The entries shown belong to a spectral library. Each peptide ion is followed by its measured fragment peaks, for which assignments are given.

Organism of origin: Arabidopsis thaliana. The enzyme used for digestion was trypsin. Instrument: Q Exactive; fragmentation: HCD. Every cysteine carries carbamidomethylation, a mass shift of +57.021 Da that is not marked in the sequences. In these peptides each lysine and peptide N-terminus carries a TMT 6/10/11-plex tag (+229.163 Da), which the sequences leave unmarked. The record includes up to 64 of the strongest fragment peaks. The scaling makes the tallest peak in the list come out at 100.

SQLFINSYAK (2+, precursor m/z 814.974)
136.075 5 Imm-Y
173.148 5
173.448 16
173.466 4
175.156 5
176.159 6
188.159 7
229.168 4
230.170 100 tag ion
248.180 8
289.209 11 a1
317.201 32 b1
334.229 4
376.275 56 y1
417.267 17 a2
427.248 7 b2-H2O
445.260 74 b2
447.312 43 y2
530.350 26 a3
557.347 4
558.344 76 b3
606.310 6
610.376 24 y3
661.420 4
677.419 21 a4
697.408 36 y4
700.452 8
704.420 4
705.413 93 b4
786.946 6
790.503 11 a5
791.493 5
792.470 5
793.443 5 y5-H2O
794.424 7 y5-NH3
800.464 5
805.966 31 p-H2O²⁺
806.464 54 p-NH3²⁺
810.453 5
811.451 76 y5
818.496 50 b5
924.534 53 y6
932.541 35 b6
991.582 6
1001.559 4 b7-H2O
1019.566 29 b7
1071.601 51 y7
1154.647 11
1164.596 10
1165.623 7
1182.631 16 b8
1183.651 12
1184.679 26 y8
1253.670 19 b9
1271.680 5
1272.676 5
1312.736 8 y9
1313.756 9
1382.742 4
1399.777 19
1453.776 7
1454.802 16
1470.812 30
1471.811 69
Confidence: 99%

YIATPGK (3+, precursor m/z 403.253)
155.082 2 PG internal
175.156 1
176.160 2
188.159 2
229.166 1
230.170 32 tag ion
239.665 4
265.678 25 y3²⁺
278.687 1
316.702 1
365.238 18 a1
373.224 2
376.276 18 y1
392.236 3
393.233 61 b1
410.259 3
432.294 4
433.297 100 y2
433.361 1
433.400 1
478.322 16 a2
505.329 7
506.317 68 b2
523.344 2
529.348 2
530.349 48 y3
533.363 2
549.359 8 a3
576.356 2
577.354 52 b3
631.396 1 y4
634.376 6
650.407 4 a4
660.393 3 b4-H2O
678.402 6 b4
Confidence: 99%

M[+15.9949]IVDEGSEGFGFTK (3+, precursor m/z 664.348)
120.081 38 Imm-F
177.102 15 GF-CO internal
187.071 5 EG internal
199.071 8 SE-H2O internal
205.097 8 GF internal
217.081 6 SE internal
230.170 18 tag ion
238.082 3
245.076 7 DE internal
248.180 5
256.093 7 EGS-H2O internal
262.118 4 GFG internal
274.102 6 EGS internal
281.184 4
295.182 4
302.098 3 DEG internal
332.204 4 y4-H2O²⁺
371.119 3
376.275 42 y1
377.206 7 b1
417.215 3
426.291 4 b2-CH4SO
434.248 3 y6-H2O²⁺
445.727 3
447.311 3
459.312 2 y2-H2O
462.294 3 a2
476.320 3
477.323 83 y2
480.238 3
490.289 16 b2
525.359 7 b3-CH4SO
530.761 3
544.760 7
573.270 6
582.276 2
589.357 30 b3
606.387 3 y3-H2O
624.392 36 y3
637.347 2
640.386 19 b4-CH4SO
643.339 2
680.411 4
681.413 100 y4
704.385 29 b4
769.428 10 b5-CH4SO
826.451 11 b6-CH4SO
828.480 13 y5
833.428 16 b5
867.490 2 y6-H2O
872.438 4 b6-H2O
885.501 20 y6
890.449 23 b6
895.470 6
913.483 7 b7-CH4SO
949.492 2
959.470 16 b7-H2O
977.481 13 b7
1014.536 4 y7
1042.524 7 b8-CH4SO
1099.545 14 b9-CH4SO
1106.523 7 b8
1145.534 3 b9-H2O
1163.544 21 b9
Confidence: 90%

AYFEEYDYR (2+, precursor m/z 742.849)
110.070 14
120.080 8 Imm-F
136.076 20 Imm-Y
143.117 7
158.091 9 y1-NH3
173.460 23
175.119 31 y1
188.158 5
206.092 6
212.102 9
230.170 62 tag ion
248.181 36
256.198 5
273.210 8 a1
276.164 11
299.061 8
301.205 14 b1
321.157 6 y2-NH3
338.181 100 y2
367.232 7
376.276 32
406.888 8
416.234 8
420.206 6
433.295 10
458.276 6
464.267 18 b2
473.820 5
529.311 7
548.841 5
583.332 7
589.258 8
611.337 14 b3
613.343 5
618.352 7
643.362 42
644.357 6
677.376 7
692.376 6
702.345 7
714.424 14
721.373 8
740.377 12 b4
790.474 6
803.387 9
837.479 6
851.396 6
869.417 17 b5
921.389 6
1000.555 6
1022.419 6
1026.525 6
1030.003 5
1097.002 7
1147.518 51 b7
1235.713 6
1255.521 7
1261.046 5
1326.597 13
1327.586 24
1329.575 13
1330.555 8
1331.579 7
1388.623 7
Confidence: 99%

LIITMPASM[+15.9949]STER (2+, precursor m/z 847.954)
173.444 2
173.463 2
175.119 6 y1
176.159 1
230.170 15 tag ion
248.179 2
315.258 6 a1
343.254 15 b1
376.273 1
428.343 3 a2
456.338 12 b2
492.236 1 y4
500.209 2
541.425 1 a3
549.261 2
569.421 5 b3
652.455 1 b4-H2O
670.471 6 b4
783.489 2
784.502 1
794.438 1
794.941 5
795.934 2
801.510 5 b5
802.516 5
807.952 4
808.443 1
815.956 10 p-CH4SO²⁺
816.461 14 p-CH4SO²⁺ isotope
816.957 100
830.398 5 y8-CH4SO
831.400 6
839.942 1
841.445 4
849.980 6
894.392 1 y8
895.390 2
962.436 2
963.440 2
970.593 1
971.601 1
1062.487 3 y10-CH4SO
1063.485 5
1064.487 6
1127.479 2
1128.477 2
1175.566 3 y11-CH4SO
1176.569 5
1177.572 7
1241.567 2
1288.646 2 y12-CH4SO
1289.661 6
1290.655 10
1353.654 1
1354.645 3
1403.761 3
1457.748 1
1458.750 1
1473.772 2
1474.782 5
1475.779 9
1539.770 2
Confidence: 99%